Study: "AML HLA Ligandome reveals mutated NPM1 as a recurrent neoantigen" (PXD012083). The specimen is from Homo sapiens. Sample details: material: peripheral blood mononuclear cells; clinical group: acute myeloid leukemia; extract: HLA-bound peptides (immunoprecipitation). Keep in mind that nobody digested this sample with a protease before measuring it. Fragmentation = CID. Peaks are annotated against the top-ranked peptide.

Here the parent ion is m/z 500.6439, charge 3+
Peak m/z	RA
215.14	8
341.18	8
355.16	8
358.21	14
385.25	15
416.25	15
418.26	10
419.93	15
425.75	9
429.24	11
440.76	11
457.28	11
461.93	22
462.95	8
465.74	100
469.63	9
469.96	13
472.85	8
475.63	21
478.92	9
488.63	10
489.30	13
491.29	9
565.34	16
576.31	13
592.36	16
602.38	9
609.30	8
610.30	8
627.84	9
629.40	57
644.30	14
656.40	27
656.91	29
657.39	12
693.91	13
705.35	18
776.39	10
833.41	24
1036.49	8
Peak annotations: 629.40 [y12++], 656.91 [b12++ isotope], 656.40 [b12++], 565.34 [y11++], 592.36 [b11++], 385.25 [b7++], 419.93 [y12+++], 489.30 [y5+], 693.91 [y13++], 457.28 [y9-NH3++], 440.76 [b8-H2O++], 418.26 [y4+], 602.38 [y6+], 462.95 [y13+++], 215.14 [a2+]
Candidate: LEKAKAKELATKLG (0.99)
Modifications: none | Molecular formula: C67H122N18O20 | Monoisotopic mass: 1498.9083 Da | Matched intensity: 40% | Bond coverage: 9 of 13 | Species: Homo sapiens